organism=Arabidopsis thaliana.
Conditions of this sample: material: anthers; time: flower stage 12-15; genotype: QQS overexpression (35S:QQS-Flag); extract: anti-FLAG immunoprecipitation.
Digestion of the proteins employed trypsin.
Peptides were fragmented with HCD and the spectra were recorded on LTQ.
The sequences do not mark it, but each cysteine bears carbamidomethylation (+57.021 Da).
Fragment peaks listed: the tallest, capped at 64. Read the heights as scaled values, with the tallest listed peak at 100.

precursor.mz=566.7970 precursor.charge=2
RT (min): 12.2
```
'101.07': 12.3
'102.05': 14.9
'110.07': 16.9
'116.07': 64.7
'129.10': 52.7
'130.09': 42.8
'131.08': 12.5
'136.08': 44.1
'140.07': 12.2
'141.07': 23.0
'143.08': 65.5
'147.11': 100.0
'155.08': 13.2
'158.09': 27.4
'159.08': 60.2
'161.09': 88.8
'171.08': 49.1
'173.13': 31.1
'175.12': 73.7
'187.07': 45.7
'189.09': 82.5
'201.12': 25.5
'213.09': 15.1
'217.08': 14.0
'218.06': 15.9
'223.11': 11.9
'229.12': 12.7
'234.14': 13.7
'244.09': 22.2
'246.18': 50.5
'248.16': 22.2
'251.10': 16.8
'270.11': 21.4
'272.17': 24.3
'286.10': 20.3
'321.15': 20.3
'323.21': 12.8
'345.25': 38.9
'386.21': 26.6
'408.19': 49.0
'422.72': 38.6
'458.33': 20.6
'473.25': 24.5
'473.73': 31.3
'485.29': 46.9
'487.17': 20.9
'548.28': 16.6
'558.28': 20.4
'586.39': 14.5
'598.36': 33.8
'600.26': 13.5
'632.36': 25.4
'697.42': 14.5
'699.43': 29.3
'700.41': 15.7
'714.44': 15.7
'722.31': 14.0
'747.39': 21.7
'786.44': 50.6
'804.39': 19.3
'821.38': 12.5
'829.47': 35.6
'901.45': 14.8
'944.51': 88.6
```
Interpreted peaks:
101.07  Imm-Q
129.10  y1-H2O
130.09  y1-NH3
147.11  y1
161.09  a2
171.08  b2-H2O
189.09  b2
246.18  y2
286.10  b3-H2O
345.25  y3
458.33  y4
558.28  precursor-NH3²⁺
586.39  y5
697.42  y6-NH3
714.44  y6
829.47  y7
944.51  y8
Sequences that fit:
1) STDDQQIVVK, 0.99
Matched intensity: 37%
Cleavages seen: 8 of 9
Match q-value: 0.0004
Protein's organism: Arabidopsis thaliana
Measured neutral mass: 1131.579 Da
Likely co-fragmented peptide: GEGTSTIVNPR (2+, m/z 565.79): y1 175.12, b2 187.07, b3 244.09, y2 272.17, y3 386.21, y4 485.29, y5 598.36, y7 786.44